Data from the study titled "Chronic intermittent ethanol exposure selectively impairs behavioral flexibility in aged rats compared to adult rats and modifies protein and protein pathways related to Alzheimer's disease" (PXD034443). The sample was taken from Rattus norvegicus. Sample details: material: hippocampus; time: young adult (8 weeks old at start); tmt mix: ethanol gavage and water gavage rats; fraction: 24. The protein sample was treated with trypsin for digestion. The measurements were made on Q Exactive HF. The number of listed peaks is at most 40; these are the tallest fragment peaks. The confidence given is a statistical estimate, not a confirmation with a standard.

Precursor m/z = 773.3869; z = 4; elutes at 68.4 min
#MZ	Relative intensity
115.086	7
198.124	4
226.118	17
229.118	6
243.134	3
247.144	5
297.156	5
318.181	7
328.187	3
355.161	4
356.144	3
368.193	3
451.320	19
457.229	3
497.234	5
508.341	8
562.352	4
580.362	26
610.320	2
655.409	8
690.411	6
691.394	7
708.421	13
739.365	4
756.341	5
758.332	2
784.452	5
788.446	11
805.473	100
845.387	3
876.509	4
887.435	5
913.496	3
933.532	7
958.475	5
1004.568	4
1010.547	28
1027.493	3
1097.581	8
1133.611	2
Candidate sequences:
1. IDVESTELASSESPQAAELEAGAPQEK[+304.2071] | 99%
Formula: C124[13C]7H213N31[15N]2O52 | Cleavages seen: 13 of 26 | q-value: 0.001 | Source protein: Amphiphysin (Amph, O08838) | Residues: 502-528
Identified fragments:
198.124 int(PQ-CO)
226.118 int(PQ)
229.118 b2
243.134 int(EL)
297.156 int(PQA)
328.187 b3
355.161 int(PQE)
368.193 int(PQAA)
451.320 y1
457.229 b4
497.234 int(PQAAE)
562.352 y2-H2O
580.362 y2
610.320 int(PQAAEL)
690.411 y3-H2O
691.394 y3-NH3
708.421 y3
756.341 b7-H2O
788.446 y4-NH3
805.473 y4
876.509 y5
887.435 b8
933.532 y6
958.475 b9
1004.568 y7
1027.493 b10-H2O
1133.611 y8